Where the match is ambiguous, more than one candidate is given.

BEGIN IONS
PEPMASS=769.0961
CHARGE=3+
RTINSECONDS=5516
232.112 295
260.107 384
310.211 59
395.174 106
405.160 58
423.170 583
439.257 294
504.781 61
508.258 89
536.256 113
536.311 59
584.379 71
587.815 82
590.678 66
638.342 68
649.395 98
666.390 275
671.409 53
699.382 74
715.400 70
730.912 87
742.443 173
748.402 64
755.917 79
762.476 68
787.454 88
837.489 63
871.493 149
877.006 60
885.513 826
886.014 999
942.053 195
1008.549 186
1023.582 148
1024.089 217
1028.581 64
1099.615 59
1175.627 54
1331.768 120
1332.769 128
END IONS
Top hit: C[Carbamidomethyl]VYLPVLEPLLHEASPNILK
Probability correct: 99%
Mods: carbamidomethylation on C1
Chemical formula: C107H173N25O29S
Monoisotopic mass: 2304.2552 Da
Intensity explained: 88%
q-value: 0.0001
Measured neutral mass: 2304.266 Da
Order not shown by the fragments: C1-V2, P5-V6, P9-L11, P16-K20
Assigned peaks: 886.014 is y(16)++ M+1 | 885.513 is y(16)++ | 423.170 is b(3) | 260.107 is b(2) | 232.112 is a(2) | 439.257 is internal-PVLE | 666.390 is y(12)++ | 1024.089 is y(18)++ M+1 | 942.053 is y(17)++ | 1008.549 is y(9) | 742.443 is y(7) | 871.493 is y(8) | 1023.582 is y(18)++ | 1332.769 is y(12) M+1 | 1331.768 is y(12) | 536.256 is b(4) | 395.174 is a(3) | 649.395 is internal-PVLEPL | 508.258 is a(4) | 787.454 is y(14)++ | 730.912 is y(13)++ | 584.379 is y(5) | 504.781 is y(9)++ | 877.006 is y(16)-NH3++ | 536.311 is internal-PVLEP | 310.211 is internal-LPV | 405.160 is b(3)-H2O | 671.409 is y(6)

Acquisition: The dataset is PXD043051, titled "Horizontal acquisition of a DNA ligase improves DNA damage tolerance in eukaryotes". The sample is from Adineta vaga. The sample: material: whole animal soluble protein extract. Enzyme: trypsin. The peptides were measured on timsTOF Pro.